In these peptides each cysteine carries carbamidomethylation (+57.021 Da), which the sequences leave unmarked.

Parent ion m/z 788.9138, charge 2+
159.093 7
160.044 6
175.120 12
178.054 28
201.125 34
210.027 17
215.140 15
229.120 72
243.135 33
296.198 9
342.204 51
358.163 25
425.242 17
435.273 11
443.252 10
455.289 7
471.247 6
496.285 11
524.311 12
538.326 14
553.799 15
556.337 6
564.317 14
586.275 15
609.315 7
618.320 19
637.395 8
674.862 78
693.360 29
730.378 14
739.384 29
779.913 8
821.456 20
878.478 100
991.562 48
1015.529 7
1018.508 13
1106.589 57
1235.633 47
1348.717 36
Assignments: 175.120 [y1 +R] | 435.273 [y3 +FL] | 564.317 [y4 +E] | 693.360 [y5 +E] | 821.456 [y6 +K] | 878.478 [y7 +G] | 991.562 [y8 +L] | 496.285 [y8(2+)] | 1106.589 [y9 +D] | 553.799 [y9(2+)] | 1235.633 [y10 +E] | 618.320 [y10(2+)] | 1348.717 [y11 +L] | 674.862 [y11(2+)] | 739.384 [y12(2+) +E] | 229.120 [b2 +VE] | 342.204 [b3 +L] | 471.247 [b4 +E] | 586.275 [b5 +D] | 609.315 [y10-H2O(2+)] | 730.378 [y12-H2O(2+)] | 201.125 [a2] | 443.252 [a4] | 779.913 [prec-H2O(2+)] | 215.140 [int. EL-CO] | 243.135 [int. EL] | 358.163 [int. LED]
Peptide matches:
1) VELEDLGKEEFLR: 99%
Mods: none
Theoretical neutral mass: 1575.8144 Da
Error: -0.9 ppm
Source protein: ATP-dependent protease ATPase subunit HslU (hslU, Q1PX11)
Organism: Kuenenia stuttgartiensis
Observed mass: 1575.813 Da

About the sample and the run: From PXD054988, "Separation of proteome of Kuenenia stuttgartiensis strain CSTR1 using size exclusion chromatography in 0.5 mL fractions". The origin of the sample is Candidatus Kuenenia stuttgartensis. Sample details: run type: fraction series; strain: CSTR1; material: cell extract; extract: size exclusion fraction F3 (0.5 mL); fraction: F3. The digesting enzyme was trypsin. Instrument: Orbitrap Fusion, HCD.